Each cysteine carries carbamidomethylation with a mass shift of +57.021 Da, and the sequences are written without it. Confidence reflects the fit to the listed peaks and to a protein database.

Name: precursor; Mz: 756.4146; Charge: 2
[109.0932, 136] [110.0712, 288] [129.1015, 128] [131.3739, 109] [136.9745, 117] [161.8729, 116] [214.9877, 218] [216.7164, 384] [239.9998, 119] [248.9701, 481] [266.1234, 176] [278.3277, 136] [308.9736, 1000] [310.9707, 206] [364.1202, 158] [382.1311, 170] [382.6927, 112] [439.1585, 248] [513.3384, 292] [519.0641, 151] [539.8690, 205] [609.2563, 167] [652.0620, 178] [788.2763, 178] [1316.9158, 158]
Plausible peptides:
1. DEHGIGYVKPVLGK | 90%
Chemical formula: C69H110N18O20
Theoretical neutral mass: 1510.8144 Da
Mass error: +0.2 ppm
Explained intensity: 26%
Protein: Small ribosomal subunit protein uS15 N-terminal domain-containing protein (H312_01865, A0A059F083)
Observed mass: 1510.815 Da
Residues whose order the peaks leave open: D1-H3, I5-G6, Y7-K9, P10-K14
Interpreted peaks: y5 (513.3384) | b3 (382.1311) | b4 (439.1585) | b6 (609.2563) | y1-H2O (129.1015) | b3-H2O (364.1202) | imm(H) (110.0712)

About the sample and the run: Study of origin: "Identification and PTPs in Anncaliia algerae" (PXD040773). The sample was sourced from Anncaliia algerae. The sample: material: purified polar tubes from germinated spores; extract: total extract: 2.5% SDS with 100 mM DTT. Peptides were produced with trypsin as the protease. The fragmentation method was HCD, and the measurements were made on Q Exactive HF.